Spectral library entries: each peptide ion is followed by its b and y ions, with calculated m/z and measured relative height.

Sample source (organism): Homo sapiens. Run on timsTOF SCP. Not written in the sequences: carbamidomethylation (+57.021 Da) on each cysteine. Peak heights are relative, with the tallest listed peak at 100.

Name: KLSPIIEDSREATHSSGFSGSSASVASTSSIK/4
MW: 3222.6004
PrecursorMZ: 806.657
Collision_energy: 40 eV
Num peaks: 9
535.309 50 y5
622.341 83 y6
693.378 68 y7
720.888 88 b13 2+
792.446 100 y8
879.478 86 y9
896.509 64 b8
1037.547 80 y11
1181.601 16 y13

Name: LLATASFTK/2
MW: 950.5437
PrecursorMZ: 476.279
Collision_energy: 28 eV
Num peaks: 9
227.175 31 b2
248.160 18 y2
298.213 18 b3
395.229 14 y3
482.261 17 y4
553.298 21 y5
654.346 31 y6
725.383 100 y7
838.467 17 y8

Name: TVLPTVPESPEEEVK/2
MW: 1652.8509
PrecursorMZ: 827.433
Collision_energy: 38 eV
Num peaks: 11
246.181 51 y2
314.207 56 b3
375.224 83 y3
512.308 84 b5
611.376 100 b6
730.362 66 y6
817.394 15 y7
1043.489 73 y9
1150.599 33 b11
1243.605 34 y11
1340.658 15 y12

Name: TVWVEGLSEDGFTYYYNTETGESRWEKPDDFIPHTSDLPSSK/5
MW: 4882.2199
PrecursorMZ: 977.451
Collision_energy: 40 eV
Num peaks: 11
387.203 100 b3
486.243 60 y9 2+
486.271 27 b4
531.314 41 y5
534.770 70 y10 2+
615.314 14 b5
672.335 38 b6
785.419 28 b7
872.451 44 b8
1068.532 11 y10
1173.542 23 b11

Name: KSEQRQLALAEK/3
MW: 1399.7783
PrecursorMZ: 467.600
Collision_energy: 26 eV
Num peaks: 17
276.155 84 y2
345.177 74 b3
347.193 60 y3
435.743 78 b7 2+
460.277 30 y4
471.262 61 b8 2+
527.804 97 b9 2+
528.812 37 y9 2+
531.314 59 y5
563.322 71 b10 2+
593.333 75 y10 2+
627.844 56 b11 2+
629.337 40 b5
636.849 100 y11 2+
644.398 30 y6
772.456 48 y7
941.516 26 b8

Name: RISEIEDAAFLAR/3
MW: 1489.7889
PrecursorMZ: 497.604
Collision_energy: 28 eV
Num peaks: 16
246.156 21 y2
357.224 13 b3
359.240 19 y3
364.701 29 b6 2+
457.733 24 b8 2+
486.267 68 b4
506.309 34 y4
577.346 45 y5
599.351 100 b5
648.383 36 y6
728.394 24 b6
763.410 26 y7
843.421 34 b7
892.452 16 y8
914.458 9 b8
985.495 4 b9

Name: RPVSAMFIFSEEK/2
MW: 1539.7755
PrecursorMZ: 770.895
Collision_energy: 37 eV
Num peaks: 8
276.155 95 y2
405.198 87 y3
492.230 79 y4
639.298 100 y5
789.408 63 b7
899.451 56 y7
902.492 62 b8
1265.635 34 b11

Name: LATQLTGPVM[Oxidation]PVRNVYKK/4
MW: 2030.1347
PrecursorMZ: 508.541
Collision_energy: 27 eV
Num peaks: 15
275.208 69 y2
286.176 76 b3
414.235 94 b4
438.271 56 y3
502.306 69 y8 2+
527.319 35 b5
575.824 74 y9 2+
673.884 62 y11 2+
685.388 16 b7
702.395 80 y12 2+
752.919 82 y13 2+
807.484 56 y6
881.509 27 b9
1003.605 100 y8
1150.640 47 y9

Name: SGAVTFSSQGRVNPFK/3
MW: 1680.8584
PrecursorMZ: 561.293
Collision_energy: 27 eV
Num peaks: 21
216.098 13 b3
294.181 38 y2
315.166 61 b4
391.234 52 y3
409.238 58 y7 2+
416.214 46 b5
473.267 42 y8 2+
505.277 42 y4
516.783 54 y9 2+
560.299 56 y10 2+
633.833 100 y11 2+
650.314 26 b7
684.357 94 y12 2+
733.891 65 y13 2+
769.410 61 y14 2+
797.920 36 y15 2+
817.468 26 y7
945.526 24 y8
1032.558 39 y9
1119.591 29 y10
1367.707 4 y12

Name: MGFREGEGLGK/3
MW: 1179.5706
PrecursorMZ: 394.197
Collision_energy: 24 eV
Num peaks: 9
317.218 39 y3
374.240 43 y4
423.227 90 y8 2+
496.762 43 y9 2+
503.282 27 y5
525.272 100 y10 2+
560.304 22 y6
689.346 39 y7
864.367 58 b8

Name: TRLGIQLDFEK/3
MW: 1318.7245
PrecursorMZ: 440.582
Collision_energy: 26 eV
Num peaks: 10
371.240 74 b3
423.224 53 y3
428.262 100 b4
475.253 30 y8 2+
538.251 45 y4
541.346 65 b5
651.335 40 y5
669.404 91 b6
779.393 13 y6
897.515 35 b8

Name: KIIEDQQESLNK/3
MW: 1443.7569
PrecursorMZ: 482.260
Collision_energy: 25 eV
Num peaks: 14
242.186 31 b2
261.156 40 y2
355.270 23 b3
364.203 27 b6 2+
374.240 30 y3
461.272 50 y4
484.313 31 b4
590.314 100 y5
599.340 46 b5
718.373 36 y6
727.398 24 b6
846.432 30 y7
855.457 34 b7
984.500 11 b8

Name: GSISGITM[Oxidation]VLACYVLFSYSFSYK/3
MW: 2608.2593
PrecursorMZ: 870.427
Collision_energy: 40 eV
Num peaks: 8
258.145 77 b3
402.198 55 b5
702.348 91 y11 2+
817.882 82 y13 2+
862.434 100 b9
975.518 64 b10
1206.586 39 b12
1403.688 62 y11